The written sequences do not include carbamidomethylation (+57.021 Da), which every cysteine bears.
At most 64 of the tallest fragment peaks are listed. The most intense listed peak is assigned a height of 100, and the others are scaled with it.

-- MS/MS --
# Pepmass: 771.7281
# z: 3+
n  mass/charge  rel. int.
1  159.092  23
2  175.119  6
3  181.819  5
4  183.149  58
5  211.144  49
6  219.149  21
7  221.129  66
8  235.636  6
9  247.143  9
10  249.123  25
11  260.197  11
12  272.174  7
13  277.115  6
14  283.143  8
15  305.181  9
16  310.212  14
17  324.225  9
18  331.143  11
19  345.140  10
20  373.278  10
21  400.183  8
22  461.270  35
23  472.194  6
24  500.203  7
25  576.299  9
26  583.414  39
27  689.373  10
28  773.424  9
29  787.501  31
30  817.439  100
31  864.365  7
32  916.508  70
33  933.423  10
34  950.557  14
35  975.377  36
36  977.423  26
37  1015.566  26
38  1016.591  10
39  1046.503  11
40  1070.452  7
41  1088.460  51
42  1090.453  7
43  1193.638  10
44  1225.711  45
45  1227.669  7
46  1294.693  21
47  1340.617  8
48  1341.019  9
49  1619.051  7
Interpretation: CGIQTDDGQLPIVVGAIDGVGTK (prob. 0.90)
Mods: only the fixed ones
Elemental formula: C98H165N27O35S
Precursor mass error: -2.5 ppm
Explained intensity: 55%
Bonds covered: 10 of 22
Protein match: ATP-grasp domain-containing protein (BJF96_g4621, A0A2J8EQ78)
Location: 490-512
Protein's organism: Verticillium dahliae
Ions assigned: 183.149 int LP-28 | 211.144 int LP | 305.181 y3 | 310.212 int PIV | 324.225 int LPI | 331.143 b3 | 345.140 int QTD | 461.270 y5 | 576.299 y6 | 689.373 y7 | 817.439 y9 | 916.508 y10 | 975.377 b9 | 1015.566 y11 | 1070.452 b10-18 | 1088.460 b10 | 1225.711 y13

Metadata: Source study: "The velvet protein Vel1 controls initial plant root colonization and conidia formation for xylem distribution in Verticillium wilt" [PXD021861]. The sample was taken from Verticillium dahliae JR2. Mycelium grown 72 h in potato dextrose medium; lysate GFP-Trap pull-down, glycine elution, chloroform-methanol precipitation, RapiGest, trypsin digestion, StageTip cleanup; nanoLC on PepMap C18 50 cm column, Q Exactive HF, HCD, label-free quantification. Sample details: strain: JR2; material: mycelium; medium: potato dextrose medium; time: 72 h growth; extract: GFP-Trap affinity pull-down. The digestion used trypsin. Mass spectrometer used: Q Exactive HF. Charge deconvolution was applied to those fragments whose charge was readable.